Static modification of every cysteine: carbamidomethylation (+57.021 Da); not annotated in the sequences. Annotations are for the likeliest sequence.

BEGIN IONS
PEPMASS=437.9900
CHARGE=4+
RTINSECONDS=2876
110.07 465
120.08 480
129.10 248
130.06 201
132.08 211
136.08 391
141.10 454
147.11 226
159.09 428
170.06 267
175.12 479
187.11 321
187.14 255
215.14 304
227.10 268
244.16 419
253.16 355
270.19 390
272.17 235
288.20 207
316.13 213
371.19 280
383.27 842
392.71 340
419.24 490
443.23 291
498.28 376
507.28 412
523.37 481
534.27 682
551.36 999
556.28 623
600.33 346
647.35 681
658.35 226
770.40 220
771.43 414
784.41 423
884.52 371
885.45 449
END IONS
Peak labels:
175.12 y1
288.20 y2
419.24 y3
534.27 y4
647.35 y5
784.41 y6
392.71 y6^2+
885.45 y7
443.23 y7^2+
556.28 y9^2+
371.19 y9^3+
270.19 b2
383.27 b3
551.36 b5
253.16 b2-NH3
523.37 a5
227.10 internal-PE
110.07 imm(H)
Proposed sequence: LRLPASPETHLDMLR (99%)
PTMs: none | Chemical formula: C76H129N23O22S | Species: Homo sapiens | Order not fixed by the main ion series: L1-R2, P4-A5, P7-E8

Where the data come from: The sample was obtained from Homo sapiens. Conditions of this sample: strain: HEK293; material: cells; extract: total proteome; method: SILAC labelling; fraction: 11. The digesting enzyme was trypsin. Tandem mass spectra were obtained by HCD.